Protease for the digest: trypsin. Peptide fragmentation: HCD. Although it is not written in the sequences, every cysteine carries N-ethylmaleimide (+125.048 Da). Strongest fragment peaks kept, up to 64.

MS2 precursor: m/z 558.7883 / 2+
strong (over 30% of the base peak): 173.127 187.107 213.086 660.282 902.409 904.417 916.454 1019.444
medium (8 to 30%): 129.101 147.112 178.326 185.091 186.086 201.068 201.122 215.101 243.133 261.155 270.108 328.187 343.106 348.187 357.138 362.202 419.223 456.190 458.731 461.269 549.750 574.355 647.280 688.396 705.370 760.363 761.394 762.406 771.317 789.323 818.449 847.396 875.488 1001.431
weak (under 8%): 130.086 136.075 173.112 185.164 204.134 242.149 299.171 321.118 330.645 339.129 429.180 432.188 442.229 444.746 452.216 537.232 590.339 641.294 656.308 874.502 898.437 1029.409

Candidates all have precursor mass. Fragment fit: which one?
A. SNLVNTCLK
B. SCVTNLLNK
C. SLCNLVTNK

SLCNLVTNK, candidate C.

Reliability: near certain
Labelled peaks:
129.10 y1-H2O
130.09 y1-NH3
147.11 y1
173.13 a2
201.12 b2
261.16 y2
362.20 y3
429.18 b3
456.19 LCN internal
458.73 y7²⁺
461.27 y4
574.36 y5
656.31 b5
688.40 y6
898.44 y7-H2O
916.45 y7